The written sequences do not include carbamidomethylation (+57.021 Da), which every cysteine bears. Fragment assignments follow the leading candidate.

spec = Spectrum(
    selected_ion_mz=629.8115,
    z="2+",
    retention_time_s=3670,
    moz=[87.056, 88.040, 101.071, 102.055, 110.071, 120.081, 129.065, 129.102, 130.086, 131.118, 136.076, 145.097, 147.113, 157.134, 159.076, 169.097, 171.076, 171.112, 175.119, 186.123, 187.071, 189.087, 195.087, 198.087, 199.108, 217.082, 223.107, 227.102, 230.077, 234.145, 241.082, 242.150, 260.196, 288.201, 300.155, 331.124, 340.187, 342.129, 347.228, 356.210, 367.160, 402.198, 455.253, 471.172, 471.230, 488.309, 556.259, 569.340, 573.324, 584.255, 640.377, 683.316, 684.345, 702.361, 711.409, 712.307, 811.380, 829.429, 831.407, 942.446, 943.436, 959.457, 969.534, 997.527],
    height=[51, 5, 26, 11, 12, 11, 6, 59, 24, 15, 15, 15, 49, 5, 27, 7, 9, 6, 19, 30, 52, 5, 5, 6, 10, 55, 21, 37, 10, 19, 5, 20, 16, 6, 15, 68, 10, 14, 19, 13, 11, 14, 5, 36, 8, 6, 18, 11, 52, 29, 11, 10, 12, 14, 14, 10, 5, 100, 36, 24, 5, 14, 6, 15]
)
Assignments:
129.102: y1-H2O
187.071: b2
573.324: y5
147.113: y1
831.407: y7
159.076: a2
101.071: Q immonium
130.086: y1-NH3
942.446: y8-NH3
234.145: y2
347.228: y3
300.155: b3
959.457: y8
702.361: y6
684.345: y6-H2O
102.055: E immonium
340.187: internal PEI
471.230: y8-H2O²⁺
88.040: a1
Rank 1: DALQEEPEISK
Confidence: confident
Alternative assignments: n/a
Elemental formula: C53H87N13O22; Precursor mass error: -0.3 ppm; Cleavages seen: 8 of 10; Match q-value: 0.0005; Neutral mass: 1257.608 Da; Residues the ladder does not order: D1-A2, P7-E8

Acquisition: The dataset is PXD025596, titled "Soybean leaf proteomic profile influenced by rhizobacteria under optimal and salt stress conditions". This sample is of Glycine max origin. Leaf protein extracted with a plant total protein kit after methanol/acetone washes, tryptic digestion, shotgun LC-MS/MS on Orbitrap, Mascot search against soybean RefSeq. Conditions of this sample: material: leaf; setting: growth chamber, vermiculite; time: 28 days after planting. Protein cleavage by trypsin. Which instrument? Q Exactive HF.